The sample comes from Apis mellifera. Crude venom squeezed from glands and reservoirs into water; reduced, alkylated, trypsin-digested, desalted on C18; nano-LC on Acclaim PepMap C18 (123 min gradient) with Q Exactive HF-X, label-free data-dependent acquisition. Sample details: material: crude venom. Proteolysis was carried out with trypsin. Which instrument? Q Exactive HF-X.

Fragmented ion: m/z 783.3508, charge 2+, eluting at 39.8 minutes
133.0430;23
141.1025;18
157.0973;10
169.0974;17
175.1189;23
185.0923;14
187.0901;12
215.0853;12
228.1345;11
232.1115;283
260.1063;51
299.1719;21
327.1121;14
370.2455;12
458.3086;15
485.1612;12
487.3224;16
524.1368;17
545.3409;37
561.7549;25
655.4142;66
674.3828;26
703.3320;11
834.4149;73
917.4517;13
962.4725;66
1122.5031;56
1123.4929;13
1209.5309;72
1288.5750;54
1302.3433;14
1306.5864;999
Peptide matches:
- C(cam)VPSC(cam)QC(cam)ESGLLR, probability 99%
Chemical formula: C61H104N20O22S3
Precursor mass error: +4.7 ppm
Intensity explained: 87%
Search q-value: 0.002
From protein: Chymotrypsin inhibitor (100576444, A0A7M7GAF4)
Protein positions: 58-70
Protein's organism: Apis mellifera
Measured neutral mass: 1564.687 Da
Termini: one end was not made by the enzyme
Order not fixed by the main ion series: G10-L12
Peaks accounted for:
a1 133.0430
PS-CO internal 157.0973
y1 175.1189
PS internal 185.0923
a2 232.1115
b2 260.1063
y4 458.3086
y5 545.3409
y9^2+ 561.7549
y6 674.3828
y12^2+ 703.3320
y7 834.4149
y8 962.4725
y9 1122.5031
y10 1209.5309
y11-H2O 1288.5750
y11 1306.5864